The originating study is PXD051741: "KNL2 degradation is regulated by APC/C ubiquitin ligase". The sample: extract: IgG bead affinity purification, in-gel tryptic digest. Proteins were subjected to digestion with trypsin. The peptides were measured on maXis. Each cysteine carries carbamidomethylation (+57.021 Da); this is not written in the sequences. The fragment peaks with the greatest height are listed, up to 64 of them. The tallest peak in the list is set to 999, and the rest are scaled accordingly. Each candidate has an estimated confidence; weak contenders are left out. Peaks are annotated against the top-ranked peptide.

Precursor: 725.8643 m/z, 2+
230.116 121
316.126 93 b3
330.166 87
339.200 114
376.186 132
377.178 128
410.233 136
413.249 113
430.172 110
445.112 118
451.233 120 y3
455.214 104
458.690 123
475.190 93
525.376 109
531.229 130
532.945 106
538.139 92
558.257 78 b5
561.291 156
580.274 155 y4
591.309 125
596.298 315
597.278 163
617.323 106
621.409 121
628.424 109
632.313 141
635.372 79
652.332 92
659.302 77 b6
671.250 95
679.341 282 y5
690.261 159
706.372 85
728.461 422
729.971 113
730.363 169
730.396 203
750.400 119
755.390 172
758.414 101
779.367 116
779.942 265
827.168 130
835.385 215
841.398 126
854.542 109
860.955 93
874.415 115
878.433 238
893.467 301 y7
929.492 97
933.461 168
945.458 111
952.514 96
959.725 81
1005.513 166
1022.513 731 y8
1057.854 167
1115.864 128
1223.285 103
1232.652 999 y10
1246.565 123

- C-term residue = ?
  Arginine, symbol R.

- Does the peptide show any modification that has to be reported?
  Yes, namely oxidation on M2.

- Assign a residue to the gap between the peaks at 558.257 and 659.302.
  Observed difference: 101.045. Matching residue: threonine (T). Residue mass: 101.048.

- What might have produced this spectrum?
  AM(ox)PIETLVEEFR
Estimated confidence: 99%

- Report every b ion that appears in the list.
  b3, b5 and b6.